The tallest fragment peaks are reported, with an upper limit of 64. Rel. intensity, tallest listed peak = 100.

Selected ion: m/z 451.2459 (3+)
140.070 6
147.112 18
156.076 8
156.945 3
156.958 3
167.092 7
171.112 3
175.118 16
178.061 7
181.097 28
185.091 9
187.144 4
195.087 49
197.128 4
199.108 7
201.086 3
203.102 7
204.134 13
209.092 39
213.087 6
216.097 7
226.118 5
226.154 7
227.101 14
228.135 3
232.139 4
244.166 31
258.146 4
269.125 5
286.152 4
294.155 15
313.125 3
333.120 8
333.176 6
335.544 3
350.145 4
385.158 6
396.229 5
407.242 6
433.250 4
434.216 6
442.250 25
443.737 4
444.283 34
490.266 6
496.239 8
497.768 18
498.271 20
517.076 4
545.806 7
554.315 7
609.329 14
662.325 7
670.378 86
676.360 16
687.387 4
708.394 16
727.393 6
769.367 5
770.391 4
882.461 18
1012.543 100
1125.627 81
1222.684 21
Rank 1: EPIERPEEKPK
Chance of being right: 99%
Modifications: none | Matched intensity: 47% | Backbone bonds with an ion: 7 of 10 | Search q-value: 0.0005 | Protein match: Protein PRRC2C (PRRC2C, Q9Y520) | Residues: 958-968 | Organism: Homo sapiens | Precursor neutral mass: 1350.716 Da | Order not shown by the fragments: P6-K9
Ions assigned: [(1012.543, "y8"), (1125.627, "y9"), (209.092, "b2-H2O"), (244.166, "y2"), (442.250, "y7++"), (1222.684, "y10"), (498.271, "y8-NH3++"), (147.112, "y1"), (497.768, "y8-H2O++"), (676.360, "prec++"), (227.101, "b2"), (554.315, "y9-H2O++"), (226.154, "y2-H2O"), (199.108, "a2"), (727.393, "y6"), (286.152, "int(ER)"), (433.250, "y7-H2O++"), (258.146, "int(EK)")]

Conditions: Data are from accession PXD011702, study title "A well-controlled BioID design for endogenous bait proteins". Sample source (organism): Homo sapiens. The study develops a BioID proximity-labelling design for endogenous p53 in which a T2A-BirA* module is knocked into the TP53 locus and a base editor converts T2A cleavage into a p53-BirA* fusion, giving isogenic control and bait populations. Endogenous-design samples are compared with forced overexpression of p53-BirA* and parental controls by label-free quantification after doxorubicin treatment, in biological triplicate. The sample: strain: HCT116; material: cells; treatment: doxorubicin and biotin; dose: doxorubicin 1 µM; biotin 50 µM; time: 24 h; medium: McCoy's 5A with dialyzed FBS; extract: streptavidin enrichment of biotinylated proteins. The digesting enzyme was trypsin. Source instrument: Q Exactive. The software merged each recognised isotope cluster into one peak at charge 1.